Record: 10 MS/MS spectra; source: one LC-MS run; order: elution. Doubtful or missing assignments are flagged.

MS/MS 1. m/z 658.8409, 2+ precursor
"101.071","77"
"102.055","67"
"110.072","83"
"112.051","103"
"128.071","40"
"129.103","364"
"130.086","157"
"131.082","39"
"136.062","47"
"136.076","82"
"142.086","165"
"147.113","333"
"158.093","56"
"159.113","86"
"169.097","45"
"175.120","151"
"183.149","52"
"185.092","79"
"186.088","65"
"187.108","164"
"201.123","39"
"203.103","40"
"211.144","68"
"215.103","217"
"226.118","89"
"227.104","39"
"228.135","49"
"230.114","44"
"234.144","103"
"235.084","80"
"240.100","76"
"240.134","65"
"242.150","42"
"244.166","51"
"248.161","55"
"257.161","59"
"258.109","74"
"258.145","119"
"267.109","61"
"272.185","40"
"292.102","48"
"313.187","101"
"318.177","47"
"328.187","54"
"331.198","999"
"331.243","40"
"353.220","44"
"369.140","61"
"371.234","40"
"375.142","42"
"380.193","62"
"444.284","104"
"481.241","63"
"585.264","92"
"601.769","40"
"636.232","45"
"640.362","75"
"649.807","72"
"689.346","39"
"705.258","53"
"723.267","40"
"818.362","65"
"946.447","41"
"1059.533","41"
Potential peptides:
1. K[Carboxymethyl]AIQEAEDVQK - low
Peak annotations: y1-H2O+ at 129.103, y1+ at 147.113, y1-NH3+ at 130.086, b2+ at 258.145, a1+ at 159.113, Q immonium at 101.071, E immonium at 102.055, b2-H2O+ at 240.134, y2-H2O+ at 257.161, b3-H2O+ at 353.220, y9+ at 1059.533, y8+ at 946.447, b3+ at 371.234, y6+ at 689.346

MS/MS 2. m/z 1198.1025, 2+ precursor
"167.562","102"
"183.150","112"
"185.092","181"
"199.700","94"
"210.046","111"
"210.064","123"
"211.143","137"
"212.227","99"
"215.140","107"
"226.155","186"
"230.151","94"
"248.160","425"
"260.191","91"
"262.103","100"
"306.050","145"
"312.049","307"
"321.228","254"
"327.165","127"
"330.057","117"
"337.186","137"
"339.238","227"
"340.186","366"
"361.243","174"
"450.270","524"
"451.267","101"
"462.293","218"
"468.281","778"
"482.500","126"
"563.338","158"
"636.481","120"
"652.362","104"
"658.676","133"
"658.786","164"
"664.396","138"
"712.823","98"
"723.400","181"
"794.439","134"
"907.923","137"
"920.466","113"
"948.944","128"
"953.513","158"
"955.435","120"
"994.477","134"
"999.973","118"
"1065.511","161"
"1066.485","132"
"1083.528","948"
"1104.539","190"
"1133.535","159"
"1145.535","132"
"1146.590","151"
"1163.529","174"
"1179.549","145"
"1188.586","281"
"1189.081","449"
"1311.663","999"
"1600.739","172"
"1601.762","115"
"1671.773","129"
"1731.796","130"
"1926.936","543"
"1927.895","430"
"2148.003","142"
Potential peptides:
1. KPLEPSAASSDPSSSSTTTTTITK at M+1 - very high
Peak annotations: y13+ at 1311.663, b11+ at 1083.528, b4+ at 468.281, b4-H2O+ at 450.270, precursor-NH3++ at 1189.081, y2+ at 248.160, internal PLE at 340.186, precursor-H2O++ at 1188.586, b3-H2O+ at 321.228, b3+ at 339.238, y4+ at 462.293, b2+ at 226.155, b7+ at 723.400, internal PS at 185.092, y3+ at 361.243, y16+ at 1600.739, b11-H2O+ at 1065.511, y23++ at 1133.535, y9+ at 953.513, y5+ at 563.338, internal PL at 211.143, b19-NH3++ at 907.923, b8+ at 794.439, y17+ at 1671.773, internal PSAA at 327.165, y20-NH3++ at 955.435, internal PL-CO at 183.150, internal TI at 215.140, b6+ at 652.362, internal SSS at 262.103, b15-NH3++ at 712.823, y2-H2O+ at 230.151

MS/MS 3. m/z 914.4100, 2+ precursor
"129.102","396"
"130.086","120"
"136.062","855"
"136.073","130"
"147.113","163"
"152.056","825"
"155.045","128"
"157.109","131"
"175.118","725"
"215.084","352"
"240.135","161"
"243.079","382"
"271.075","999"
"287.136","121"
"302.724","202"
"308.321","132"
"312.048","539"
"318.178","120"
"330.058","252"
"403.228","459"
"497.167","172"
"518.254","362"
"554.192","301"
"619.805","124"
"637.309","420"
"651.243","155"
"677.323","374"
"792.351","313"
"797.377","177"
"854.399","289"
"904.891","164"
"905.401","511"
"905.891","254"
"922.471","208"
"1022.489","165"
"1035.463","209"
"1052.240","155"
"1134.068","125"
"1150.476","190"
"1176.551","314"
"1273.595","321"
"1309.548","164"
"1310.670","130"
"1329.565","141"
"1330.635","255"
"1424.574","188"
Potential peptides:
1. RYLEDDSDTVDDVER at M+1 - high
Peak annotations: y1+ at 175.118, precursor-H2O++ 13C at 905.401, y3+ at 403.228, b5+ at 677.323, y4+ at 518.254, b6+ at 792.351, y9+ at 1035.463, y10+ at 1150.476, b12+ at 1424.574, precursor-H2O++ at 904.891, b11+ at 1309.548, y1-H2O+ at 157.109, Y immonium at 136.073, y2-NH3+ at 287.136

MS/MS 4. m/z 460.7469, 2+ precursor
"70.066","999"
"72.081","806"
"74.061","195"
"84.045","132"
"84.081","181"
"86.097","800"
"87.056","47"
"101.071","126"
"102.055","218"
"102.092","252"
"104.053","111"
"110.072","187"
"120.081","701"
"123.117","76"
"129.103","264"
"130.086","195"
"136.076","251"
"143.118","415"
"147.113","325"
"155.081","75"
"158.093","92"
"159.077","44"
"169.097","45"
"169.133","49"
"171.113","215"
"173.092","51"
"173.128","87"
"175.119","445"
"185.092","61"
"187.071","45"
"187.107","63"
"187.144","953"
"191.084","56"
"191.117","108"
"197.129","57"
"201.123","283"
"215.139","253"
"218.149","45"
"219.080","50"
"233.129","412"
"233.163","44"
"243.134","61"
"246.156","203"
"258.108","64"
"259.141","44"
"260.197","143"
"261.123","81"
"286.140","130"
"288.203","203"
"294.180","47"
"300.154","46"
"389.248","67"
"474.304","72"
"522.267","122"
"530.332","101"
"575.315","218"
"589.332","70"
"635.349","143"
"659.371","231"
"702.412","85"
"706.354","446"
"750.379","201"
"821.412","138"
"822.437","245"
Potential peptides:
1. M[Oxidation]ALDVVTR - low
2. TLMGELTR - very low
Peak annotations for the first candidate: V immonium at 72.081, L/I immonium at 86.097, y1+ at 175.119, T immonium at 74.061, M immonium at 104.053, y1-NH3+ at 158.093, y6+ at 702.412, b2-CH4SO+ at 155.081, y4+ at 474.304, y5+ at 589.332, a2+ at 191.084, b2+ at 219.080, internal ALD at 300.154, y2-NH3+ at 259.141

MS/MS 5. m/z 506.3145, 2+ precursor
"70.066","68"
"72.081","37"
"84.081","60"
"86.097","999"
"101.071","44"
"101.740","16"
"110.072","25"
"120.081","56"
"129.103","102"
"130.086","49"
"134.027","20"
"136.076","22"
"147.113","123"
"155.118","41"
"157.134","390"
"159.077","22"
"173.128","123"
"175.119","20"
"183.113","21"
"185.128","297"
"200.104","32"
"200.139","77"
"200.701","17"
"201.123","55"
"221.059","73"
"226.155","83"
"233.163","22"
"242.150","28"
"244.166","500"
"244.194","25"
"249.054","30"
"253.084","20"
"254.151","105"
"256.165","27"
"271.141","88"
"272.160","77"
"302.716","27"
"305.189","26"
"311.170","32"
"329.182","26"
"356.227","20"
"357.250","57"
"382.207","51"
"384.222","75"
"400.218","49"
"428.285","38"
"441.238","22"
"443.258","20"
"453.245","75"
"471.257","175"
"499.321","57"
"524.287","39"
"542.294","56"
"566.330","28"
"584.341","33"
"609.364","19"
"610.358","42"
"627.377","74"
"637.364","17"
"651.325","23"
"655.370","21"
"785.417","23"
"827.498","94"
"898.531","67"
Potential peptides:
1. KNIN[Deamidated]LAPLK - high
2. KN[Deamidated]INLAPLK - very low
Peak annotations for the first candidate: L/I immonium at 86.097, b4+ at 471.257, y1+ at 147.113, y1-H2O+ at 129.103, b4-H2O+ at 453.245, P immonium at 70.066, K-NH3 immonium at 84.081, y3+ at 357.250, y1-NH3+ at 130.086, y4+ at 428.285, b5+ at 584.341, b5-H2O+ at 566.330, b3+ at 356.227, a4+ at 443.258, b6-H2O+ at 637.364

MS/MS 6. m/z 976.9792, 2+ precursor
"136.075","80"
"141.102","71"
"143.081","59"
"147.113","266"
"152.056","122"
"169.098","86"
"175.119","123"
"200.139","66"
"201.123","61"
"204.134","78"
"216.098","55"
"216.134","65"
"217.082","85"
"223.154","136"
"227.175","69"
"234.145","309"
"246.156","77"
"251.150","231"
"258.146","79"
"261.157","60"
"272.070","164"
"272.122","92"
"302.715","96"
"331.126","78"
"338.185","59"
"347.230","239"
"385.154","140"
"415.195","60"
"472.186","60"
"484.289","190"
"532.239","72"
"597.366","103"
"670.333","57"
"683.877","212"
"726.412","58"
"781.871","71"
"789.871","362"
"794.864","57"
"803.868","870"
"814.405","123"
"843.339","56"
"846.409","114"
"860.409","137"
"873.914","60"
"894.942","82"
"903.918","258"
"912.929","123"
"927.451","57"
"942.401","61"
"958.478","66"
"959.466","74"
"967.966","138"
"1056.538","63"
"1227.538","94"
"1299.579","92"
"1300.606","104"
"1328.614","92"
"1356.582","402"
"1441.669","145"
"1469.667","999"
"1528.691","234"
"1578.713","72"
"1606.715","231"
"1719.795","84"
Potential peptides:
1. C[Carbamidomethyl]Q[Ammonia-loss]LSDQQVREELHISK - moderate
Peak annotations: b12+ at 1469.667, b13++ at 803.868, b11+ at 1356.582, y2+ at 234.145, y1+ at 147.113, b15++ at 903.918, y3+ at 347.230, internal LH at 251.150, b13+ at 1606.715, y11++ at 683.877, y4+ at 484.289, b2+ at 272.070, a12+ at 1441.669, b3+ at 385.154, precursor-H2O++ at 967.966, b14++ at 860.409, internal LH-CO at 223.154, y5+ at 597.366, b10+ at 1227.538, b14+ at 1719.795, internal SDQ at 331.126, y2-H2O+ at 216.134, b8+ at 942.401, internal LS at 201.123, b4+ at 472.186, internal REE at 415.195, internal HIS at 338.185, y6+ at 726.412, b13-H2O++ at 794.864, b7+ at 843.339

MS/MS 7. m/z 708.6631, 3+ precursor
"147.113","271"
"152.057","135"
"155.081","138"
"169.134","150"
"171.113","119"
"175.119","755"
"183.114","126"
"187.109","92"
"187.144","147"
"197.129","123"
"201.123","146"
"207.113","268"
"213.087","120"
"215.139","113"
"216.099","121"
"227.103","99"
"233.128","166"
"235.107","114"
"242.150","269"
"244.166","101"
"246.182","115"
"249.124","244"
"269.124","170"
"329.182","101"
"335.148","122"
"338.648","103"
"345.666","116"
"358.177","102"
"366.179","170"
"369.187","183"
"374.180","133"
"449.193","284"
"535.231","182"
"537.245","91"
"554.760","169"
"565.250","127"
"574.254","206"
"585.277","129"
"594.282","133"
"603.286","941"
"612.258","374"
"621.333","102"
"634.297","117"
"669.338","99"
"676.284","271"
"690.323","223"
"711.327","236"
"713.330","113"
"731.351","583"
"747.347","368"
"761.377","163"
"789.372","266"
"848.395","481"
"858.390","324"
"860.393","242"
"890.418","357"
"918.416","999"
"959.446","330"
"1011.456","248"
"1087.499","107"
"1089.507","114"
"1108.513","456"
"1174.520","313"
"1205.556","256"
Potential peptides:
1. EFSHRIC[Carbamidomethyl]FSVEPVAEC[Carbamidomethyl]R at M+1 - high
Peak annotations: y1+ at 175.119, y6+ at 731.351, a2+ at 249.124, y7+ at 860.393, b9-NH3++ at 574.254, y4+ at 535.231, y6++ at 366.179, y2+ at 335.148, y5+ at 634.297

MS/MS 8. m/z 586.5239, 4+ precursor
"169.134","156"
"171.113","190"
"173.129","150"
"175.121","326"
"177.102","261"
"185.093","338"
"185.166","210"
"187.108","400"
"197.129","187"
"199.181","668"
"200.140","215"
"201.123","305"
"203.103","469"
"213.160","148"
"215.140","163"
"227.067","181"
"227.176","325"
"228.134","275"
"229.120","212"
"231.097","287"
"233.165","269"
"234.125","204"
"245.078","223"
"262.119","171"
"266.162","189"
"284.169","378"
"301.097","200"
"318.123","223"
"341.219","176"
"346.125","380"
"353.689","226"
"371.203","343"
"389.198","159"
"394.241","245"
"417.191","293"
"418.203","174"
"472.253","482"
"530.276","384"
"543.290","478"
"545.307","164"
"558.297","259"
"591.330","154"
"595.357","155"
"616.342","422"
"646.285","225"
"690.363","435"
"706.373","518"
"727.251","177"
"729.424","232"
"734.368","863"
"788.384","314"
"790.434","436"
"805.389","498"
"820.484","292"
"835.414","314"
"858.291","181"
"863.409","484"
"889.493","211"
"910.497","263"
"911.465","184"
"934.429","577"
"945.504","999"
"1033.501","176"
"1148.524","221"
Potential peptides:
1. C[Carbamidomethyl]RVIGFETTEDVEDFATSHK at M+2 - high
Peak annotations: y8+ at 934.429, y7+ at 805.389, y4+ at 472.253, y5+ at 543.290, y6+ at 690.363, internal TED at 346.125, y2+ at 284.169, y3+ at 371.203, y3-H2O++ at 177.102, b11-NH3++ at 646.285, y10+ at 1148.524, y2-H2O+ at 266.162, y9+ at 1033.501

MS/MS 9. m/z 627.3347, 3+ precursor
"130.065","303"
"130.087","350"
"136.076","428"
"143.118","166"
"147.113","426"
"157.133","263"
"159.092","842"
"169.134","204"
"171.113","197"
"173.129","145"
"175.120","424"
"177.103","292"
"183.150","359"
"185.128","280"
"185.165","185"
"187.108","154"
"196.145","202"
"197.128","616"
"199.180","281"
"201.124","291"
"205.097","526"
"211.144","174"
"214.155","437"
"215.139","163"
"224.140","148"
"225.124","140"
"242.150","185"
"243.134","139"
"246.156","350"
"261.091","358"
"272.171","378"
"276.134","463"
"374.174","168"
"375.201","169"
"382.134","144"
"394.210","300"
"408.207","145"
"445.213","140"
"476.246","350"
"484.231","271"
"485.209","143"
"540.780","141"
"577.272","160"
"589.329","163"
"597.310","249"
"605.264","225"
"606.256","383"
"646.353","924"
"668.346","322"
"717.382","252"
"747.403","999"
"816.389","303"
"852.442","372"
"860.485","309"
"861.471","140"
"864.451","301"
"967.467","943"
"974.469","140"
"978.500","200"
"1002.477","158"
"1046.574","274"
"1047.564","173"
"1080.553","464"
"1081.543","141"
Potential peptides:
1. QLDEHPLWITGLTEAR at M+1 - high
Peak annotations: y7+ at 747.403, y6+ at 646.353, W immonium at 159.092, a2+ at 214.155, y1+ at 175.120, b5-NH3+ at 606.256, y2+ at 246.156, y4+ at 476.246, y8+ at 860.485, b7-NH3+ at 816.389, y9+ at 1046.574, b5-H2O+ at 605.264, b2+ at 242.150, y3+ at 375.201, y5+ at 589.329, b8-NH3+ at 1002.477, b2-H2O+ at 224.140, b7-H2O++ at 408.207, internal DEH at 382.134, b2-NH3+ at 225.124

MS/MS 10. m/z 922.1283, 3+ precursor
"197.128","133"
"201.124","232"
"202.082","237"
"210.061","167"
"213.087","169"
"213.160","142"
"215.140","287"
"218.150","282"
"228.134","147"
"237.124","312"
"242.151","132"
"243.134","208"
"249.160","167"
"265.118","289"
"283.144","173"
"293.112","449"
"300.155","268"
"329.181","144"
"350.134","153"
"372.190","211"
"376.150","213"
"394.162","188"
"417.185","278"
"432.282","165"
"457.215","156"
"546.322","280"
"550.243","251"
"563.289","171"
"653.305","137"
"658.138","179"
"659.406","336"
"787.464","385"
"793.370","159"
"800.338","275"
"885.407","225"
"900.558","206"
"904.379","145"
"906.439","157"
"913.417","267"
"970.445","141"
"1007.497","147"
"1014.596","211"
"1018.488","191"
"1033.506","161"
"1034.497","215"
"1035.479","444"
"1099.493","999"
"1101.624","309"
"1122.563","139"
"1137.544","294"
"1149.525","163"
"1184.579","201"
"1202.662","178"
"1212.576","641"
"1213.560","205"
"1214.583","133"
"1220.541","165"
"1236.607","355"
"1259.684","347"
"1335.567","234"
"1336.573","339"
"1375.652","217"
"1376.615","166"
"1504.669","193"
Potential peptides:
1. FYRDAM[Oxidation]IGEIYEGTSNIQLNTIAK at M+1 - very high
Peak annotations: b9+ at 1099.493, b10+ at 1212.576, internal YE at 293.112, y7+ at 787.464, y12+ at 1259.684, y6+ at 659.406, y10+ at 1101.624, internal YE-CO at 265.118, internal TI at 215.140, y2+ at 218.150, y5+ at 546.322, b6+ at 800.338, internal IGE at 300.155, b7+ at 913.417, b9++ at 550.243, internal SN at 202.082, y2-NH3+ at 201.124, b11+ at 1375.652, y9+ at 1014.596, internal EI at 243.134, y8+ at 900.558, a10+ at 1184.579, b12+ at 1504.669, y11+ at 1202.662, a2+ at 283.144, y4+ at 432.282, b8-CH4SO+ at 906.439, b7++ at 457.215, internal YEG at 350.134, internal NI at 228.134, internal LNT at 329.181, b8+ at 970.445, b5+ at 653.305, internal TI-H2O at 197.128, internal IQ at 242.151

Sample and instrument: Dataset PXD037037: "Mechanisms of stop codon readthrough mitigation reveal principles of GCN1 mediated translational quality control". The study covers Caenorhabditis elegans and Homo sapiens. For digestion, trypsin was used. Spectra were recorded on Q Exactive HF using HCD fragmentation.